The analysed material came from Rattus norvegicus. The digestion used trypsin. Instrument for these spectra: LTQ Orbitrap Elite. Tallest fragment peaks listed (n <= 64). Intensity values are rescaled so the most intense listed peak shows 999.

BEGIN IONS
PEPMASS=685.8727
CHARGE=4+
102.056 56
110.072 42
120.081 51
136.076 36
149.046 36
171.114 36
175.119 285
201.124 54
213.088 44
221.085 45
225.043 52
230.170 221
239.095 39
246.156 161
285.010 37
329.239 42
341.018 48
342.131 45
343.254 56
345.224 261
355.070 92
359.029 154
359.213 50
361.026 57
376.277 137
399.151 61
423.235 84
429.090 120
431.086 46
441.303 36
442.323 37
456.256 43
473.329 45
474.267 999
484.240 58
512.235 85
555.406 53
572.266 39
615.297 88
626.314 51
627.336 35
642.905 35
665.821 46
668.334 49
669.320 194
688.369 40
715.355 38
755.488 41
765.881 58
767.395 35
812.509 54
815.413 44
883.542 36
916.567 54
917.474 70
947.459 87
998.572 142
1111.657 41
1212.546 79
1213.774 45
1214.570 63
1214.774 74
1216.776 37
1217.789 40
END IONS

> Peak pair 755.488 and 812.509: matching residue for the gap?
The two peaks differ by 57.021; this matches glycine (G), residue mass 57.021.

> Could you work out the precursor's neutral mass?
2739.462 Da, from (m/z − 1.00728) × 4.

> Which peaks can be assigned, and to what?
175.119 → y1
246.156 → y2
615.297 → y12(2+)
665.821 → y13(2+)
715.355 → y14(2+)
765.881 → y15(2+)
815.413 → y16(2+)
329.239 → b1
442.323 → b2
555.406 → b3
755.488 → b5
812.509 → b6
998.572 → b8
1111.657 → b9
102.056 → imm(E)
230.170 → cleaved tag

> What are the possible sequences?
(tmt)-VLLEAGEGLVTVTPTTGSDGRPDAR - 99%

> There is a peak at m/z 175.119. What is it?
That's y1 at m/z 175.119, in other words the last residue (R), charge 1+.

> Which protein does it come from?
Dipeptidyl peptidase 3 (Dpp3, O55096), residues 578 to 602; number of other genes with the same peptide: 2.

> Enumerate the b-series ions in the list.
b1, b2, b3, b5, b6, b8 and b9.

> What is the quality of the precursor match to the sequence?
Referenced to the computed m/z of 685.8724, the error is +0.4 ppm.